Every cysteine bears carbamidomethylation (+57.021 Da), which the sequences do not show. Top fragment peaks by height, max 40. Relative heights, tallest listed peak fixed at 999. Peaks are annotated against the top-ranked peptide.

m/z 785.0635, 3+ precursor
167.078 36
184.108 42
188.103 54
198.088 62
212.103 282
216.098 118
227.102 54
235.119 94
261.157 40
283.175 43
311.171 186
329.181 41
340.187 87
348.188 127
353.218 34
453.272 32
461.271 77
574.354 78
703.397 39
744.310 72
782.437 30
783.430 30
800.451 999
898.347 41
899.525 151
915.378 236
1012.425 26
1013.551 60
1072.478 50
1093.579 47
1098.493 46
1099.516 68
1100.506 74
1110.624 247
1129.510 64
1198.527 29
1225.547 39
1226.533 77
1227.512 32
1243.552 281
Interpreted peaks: int(NP-CO) = 184.11, a2 = 188.10, b2-H2O = 198.09, int(NP) = 212.10, b2 = 216.10, int(PE) = 227.10, int(PH) = 235.12, y2 = 261.16, b3-H2O = 311.17, b3 = 329.18, int(PEL) = 340.19, y3 = 348.19, int(PELL) = 453.27, y4 = 461.27, y5 = 574.35, y6 = 703.40, int(PHYSMQ) = 744.31, y7-H2O = 782.44, y7-NH3 = 783.43, y7 = 800.45, y8 = 899.53, b9 = 1072.48, y10-NH3 = 1093.58, y10 = 1110.62, b10 = 1129.51, b11-H2O = 1225.55, b11-NH3 = 1226.53, b11 = 1243.55
Top hit: NTIPHYSMQGNPNVPELLSNK
Chance of being right: 0.90
PTMs: none | Mass error: +6.6 ppm | Share of listed intensity explained: 83% | Cleavages seen: 12 of 20 | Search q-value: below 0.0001 | Source protein: L-type lectin-like domain-containing protein (SMACR_02261, A0A8S8ZJP9) | Residues: 38-58 | Organism: Sordaria macrospora | Residues whose order the peaks leave open: N1-T2, P4-Q9, P12-N13, N20-K21

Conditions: Source organism: Sordaria macrospora. Mycelium ground in liquid nitrogen, buffer extraction, ethanol precipitation, trypsin or GluC digestion; fractionated peptides on Ultimate 3000 nanoLC with Q Exactive HF, or unfractionated on Orbitrap Fusion Lumos for label-free quantification and PRM; PEAKS searches. Sample conditions: strain: R19027 (wild type); genotype: wild type; genome: PRJNA391581; material: mycelium; time: 7 days; medium: BMM liquid medium; method: trypsin digestion, pH 8. Protein cleavage by trypsin.